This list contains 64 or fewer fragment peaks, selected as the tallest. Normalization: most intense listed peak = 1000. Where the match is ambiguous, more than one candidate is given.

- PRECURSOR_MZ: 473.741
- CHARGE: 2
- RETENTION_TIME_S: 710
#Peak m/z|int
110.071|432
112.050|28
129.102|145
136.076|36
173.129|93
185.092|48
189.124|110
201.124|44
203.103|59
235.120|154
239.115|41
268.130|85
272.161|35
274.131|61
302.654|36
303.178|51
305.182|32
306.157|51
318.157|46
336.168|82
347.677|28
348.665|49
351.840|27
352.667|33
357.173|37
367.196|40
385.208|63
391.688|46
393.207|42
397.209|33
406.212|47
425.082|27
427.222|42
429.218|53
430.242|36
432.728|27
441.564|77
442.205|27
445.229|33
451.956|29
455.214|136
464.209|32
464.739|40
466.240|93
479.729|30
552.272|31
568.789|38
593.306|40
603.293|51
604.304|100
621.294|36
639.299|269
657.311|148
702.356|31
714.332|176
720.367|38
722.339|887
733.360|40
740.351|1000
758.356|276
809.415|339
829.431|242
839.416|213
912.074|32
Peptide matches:
1. HPTHPSTVA	99%
Mods: none
Theoretical neutral mass: 945.4668 Da
Backbone bonds with an ion: 6 of 8
Species: Homo sapiens
Neutral mass: 945.467 Da
Residues whose order the peaks leave open: H4-S6
Fragment assignments:
110.071 → immonium H
173.129 → TV-CO internal
185.092 → PS internal
189.124 → y2
201.124 → TV internal
235.120 → b2
239.115 → TH internal
272.161 → y3-H2O
306.157 → y6²⁺
318.157 → b3-H2O
336.168 → b3
347.677 → y7-H2O²⁺
385.208 → PSTV internal
429.218 → b8²⁺
455.214 → b4-H2O
464.739 → prec-H2O²⁺
552.272 → b5-H2O
593.306 → y6-H2O
639.299 → b6-H2O
657.311 → b6
740.351 → b7-H2O
758.356 → b7
809.415 → y8
839.416 → b8-H2O

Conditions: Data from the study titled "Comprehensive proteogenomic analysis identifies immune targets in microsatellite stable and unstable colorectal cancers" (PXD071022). The biological source of the sample is Homo sapiens. The sample: material: primary tumor tissue (colon); clinical group: colorectal adenocarcinoma; extract: HLA class I peptides (W6/32 immunoprecipitation). Protease: none. The instrument was Orbitrap Ascend.